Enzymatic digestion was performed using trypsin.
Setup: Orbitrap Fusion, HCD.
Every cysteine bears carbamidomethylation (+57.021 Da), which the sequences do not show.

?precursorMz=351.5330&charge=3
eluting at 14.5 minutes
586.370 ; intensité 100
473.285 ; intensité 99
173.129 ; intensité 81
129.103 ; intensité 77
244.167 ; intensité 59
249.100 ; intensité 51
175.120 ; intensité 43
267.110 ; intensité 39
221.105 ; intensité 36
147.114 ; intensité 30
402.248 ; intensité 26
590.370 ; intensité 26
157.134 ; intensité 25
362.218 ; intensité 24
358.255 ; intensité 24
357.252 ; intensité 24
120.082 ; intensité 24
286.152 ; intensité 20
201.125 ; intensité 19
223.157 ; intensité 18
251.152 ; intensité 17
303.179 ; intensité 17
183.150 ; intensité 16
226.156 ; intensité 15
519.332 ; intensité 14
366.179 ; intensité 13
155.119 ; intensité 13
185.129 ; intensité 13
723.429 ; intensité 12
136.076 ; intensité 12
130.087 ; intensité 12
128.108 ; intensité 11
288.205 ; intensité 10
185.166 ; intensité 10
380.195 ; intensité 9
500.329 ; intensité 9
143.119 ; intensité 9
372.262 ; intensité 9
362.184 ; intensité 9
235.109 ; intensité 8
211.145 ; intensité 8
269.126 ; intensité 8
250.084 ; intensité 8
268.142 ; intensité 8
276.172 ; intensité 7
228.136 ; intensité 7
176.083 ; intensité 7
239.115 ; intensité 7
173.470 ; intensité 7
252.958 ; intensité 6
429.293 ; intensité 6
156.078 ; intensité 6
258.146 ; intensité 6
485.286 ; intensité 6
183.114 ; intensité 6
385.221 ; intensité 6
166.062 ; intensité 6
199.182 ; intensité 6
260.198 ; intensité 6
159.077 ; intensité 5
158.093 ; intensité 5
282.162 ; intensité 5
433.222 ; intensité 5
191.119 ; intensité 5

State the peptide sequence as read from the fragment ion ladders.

From precursor m/z 351.5330 and charge 3+, the neutral mass comes to 1051.577 Da.

From a start of water plus a proton (19.018), the y ions read from the C-terminal end:
y1 175.120: +156.102 = R
y2 303.179: +128.059 = Q
y3 402.248: +99.069 = V
y4 473.285: +71.037 = A
y5 586.370: +113.085 = L/I
y6 723.429: +137.059 = H
Spacing between the final y ion and MH+: 329.16 = a gap, not read here

Together the steps give (329.16 Da)HLAVQR, with each open stretch written as its mass. L is written for L/I.

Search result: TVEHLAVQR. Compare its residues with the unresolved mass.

TVE weighs 329.159, for the gap of 329.16.
The peptide's calculated mass is 1051.577 Da.

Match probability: 99%
Identified fragments: [(586.370, "y5"), (473.285, "y4"), (173.129, "a2"), (175.120, "y1"), (402.248, "y3"), (362.218, "y6^2"), (286.152, "y2-17"), (201.125, "b2"), (303.179, "y2"), (366.179, "int VEH"), (723.429, "y6"), (380.195, "int EHL"), (362.184, "int EHL-18"), (183.114, "b2-18"), (385.221, "y3-17"), (158.093, "y1-17")]